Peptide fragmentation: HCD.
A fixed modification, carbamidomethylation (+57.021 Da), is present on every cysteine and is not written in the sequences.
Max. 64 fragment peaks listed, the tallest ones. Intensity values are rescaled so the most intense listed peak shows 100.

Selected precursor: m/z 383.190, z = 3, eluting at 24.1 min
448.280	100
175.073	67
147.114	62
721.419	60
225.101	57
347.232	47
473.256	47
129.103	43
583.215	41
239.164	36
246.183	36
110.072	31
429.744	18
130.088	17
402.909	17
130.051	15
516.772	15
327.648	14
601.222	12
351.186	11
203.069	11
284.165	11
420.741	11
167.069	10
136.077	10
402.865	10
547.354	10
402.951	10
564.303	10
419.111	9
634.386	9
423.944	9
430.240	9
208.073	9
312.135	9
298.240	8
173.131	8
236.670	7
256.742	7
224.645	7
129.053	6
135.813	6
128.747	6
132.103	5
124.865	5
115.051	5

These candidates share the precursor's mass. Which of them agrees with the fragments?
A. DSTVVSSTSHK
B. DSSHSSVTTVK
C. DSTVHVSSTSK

DSSHSSVTTVK, listed as B. b and y ions matched in the spectrum: 4 for A, 13 for B and 4 for C.

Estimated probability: 0.90
Peak identities:
448.280,y4
175.073,a2
147.114,y1
721.419,y7
225.101,internal-SH
347.232,y3
473.256,y9(2+)
129.103,y1-18
583.215,b6-18
246.183,y2
110.072,imm. H
429.744,y8(2+)
130.088,y1-17
516.772,y10(2+)
601.222,b6
203.069,b2
420.741,y8-18(2+)
547.354,y5
634.386,y6
312.135,internal-SSH
224.645,y4(2+)